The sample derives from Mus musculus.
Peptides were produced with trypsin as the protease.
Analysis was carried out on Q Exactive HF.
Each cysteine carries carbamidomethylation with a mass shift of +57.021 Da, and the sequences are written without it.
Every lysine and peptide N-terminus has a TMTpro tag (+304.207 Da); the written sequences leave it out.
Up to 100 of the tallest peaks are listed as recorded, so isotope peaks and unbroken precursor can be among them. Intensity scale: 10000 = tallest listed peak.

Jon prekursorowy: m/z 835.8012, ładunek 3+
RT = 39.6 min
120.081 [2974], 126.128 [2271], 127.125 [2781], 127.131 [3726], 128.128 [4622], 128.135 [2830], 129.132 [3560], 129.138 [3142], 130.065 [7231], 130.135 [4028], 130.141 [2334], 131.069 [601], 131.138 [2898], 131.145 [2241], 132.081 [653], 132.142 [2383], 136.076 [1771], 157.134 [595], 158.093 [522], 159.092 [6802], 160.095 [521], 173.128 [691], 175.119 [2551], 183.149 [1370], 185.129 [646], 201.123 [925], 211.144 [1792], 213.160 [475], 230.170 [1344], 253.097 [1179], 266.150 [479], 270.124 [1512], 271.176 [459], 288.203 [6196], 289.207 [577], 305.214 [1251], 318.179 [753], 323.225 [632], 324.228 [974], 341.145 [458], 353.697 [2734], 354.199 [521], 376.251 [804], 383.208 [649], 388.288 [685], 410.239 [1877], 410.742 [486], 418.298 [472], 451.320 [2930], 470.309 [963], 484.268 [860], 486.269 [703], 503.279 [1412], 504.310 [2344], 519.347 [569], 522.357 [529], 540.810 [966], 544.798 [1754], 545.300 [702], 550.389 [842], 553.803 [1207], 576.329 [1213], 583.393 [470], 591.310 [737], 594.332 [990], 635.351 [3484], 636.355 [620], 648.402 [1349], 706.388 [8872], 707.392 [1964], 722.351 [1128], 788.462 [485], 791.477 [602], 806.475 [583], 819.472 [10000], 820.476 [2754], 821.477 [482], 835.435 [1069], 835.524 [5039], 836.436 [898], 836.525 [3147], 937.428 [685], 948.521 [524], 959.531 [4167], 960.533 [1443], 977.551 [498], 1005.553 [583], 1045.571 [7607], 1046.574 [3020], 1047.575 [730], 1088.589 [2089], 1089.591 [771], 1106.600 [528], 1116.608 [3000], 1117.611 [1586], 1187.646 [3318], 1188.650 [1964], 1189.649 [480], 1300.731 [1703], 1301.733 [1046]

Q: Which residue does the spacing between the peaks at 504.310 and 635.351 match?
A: The step is 131.041; methionine (M) has residue mass 131.040 and matches it.

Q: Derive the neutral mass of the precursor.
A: 2504.382 Da, where the mass equals 3 times (m/z − 1.00728).

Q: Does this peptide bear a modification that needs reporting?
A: Nope.

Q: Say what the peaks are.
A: [(175.12, "y1 +R"), (288.20, "y2 +L"), (591.31, "y5 +STD"), (722.35, "y6 +M"), (948.52, "y8 +LL"), (1045.57, "y9 +P"), (1116.61, "y10 +A"), (1187.65, "y11 +A"), (594.33, "y11²⁺"), (1300.73, "y12 +L"), (376.25, "b1 +A"), (504.31, "b2 +Q"), (635.35, "b3 +M"), (706.39, "b4 +A"), (819.47, "b5 +L"), (1005.55, "b6 +W"), (1106.60, "b7 +T"), (158.09, "y1-NH3"), (271.18, "y2-NH3"), (486.27, "y4-H2O"), (1088.59, "b7-H2O"), (791.48, "a5"), (977.55, "a6"), (157.13, "int AL-CO"), (173.13, "int TV-CO"), (183.15, "int PL-CO"), (185.13, "int AL"), (201.12, "int TV"), (211.14, "int PL"), (213.16, "int VL"), (324.23, "int PLL"), (159.09, "immonium W"), (305.21, "cleaved tag"), (126.13, "reporter ion"), (127.13, "reporter ion"), (127.13, "reporter ion"), (128.13, "reporter ion"), (128.14, "reporter ion"), (129.13, "reporter ion"), (129.14, "reporter ion"), (130.14, "reporter ion"), (130.14, "reporter ion"), (131.14, "reporter ion"), (131.15, "reporter ion"), (132.14, "reporter ion"), (160.10, "immonium W isotope"), (289.21, "y2 isotope"), (636.36, "b3 isotope"), (707.39, "b4 isotope"), (820.48, "b5 isotope"), (821.48, "b5 2nd isotope"), (1046.57, "y9 isotope"), (1047.58, "y9 2nd isotope"), (1089.59, "b7-H2O isotope"), (1117.61, "y10 isotope"), (1188.65, "y11 isotope"), (1189.65, "y11 2nd isotope"), (1301.73, "y12 isotope")]

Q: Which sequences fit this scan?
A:
  AQMALWTVLAAPLLMSTDLR (confidence 0.99)

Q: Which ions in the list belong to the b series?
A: b1, b2, b3, b4, b5, b6 and b7.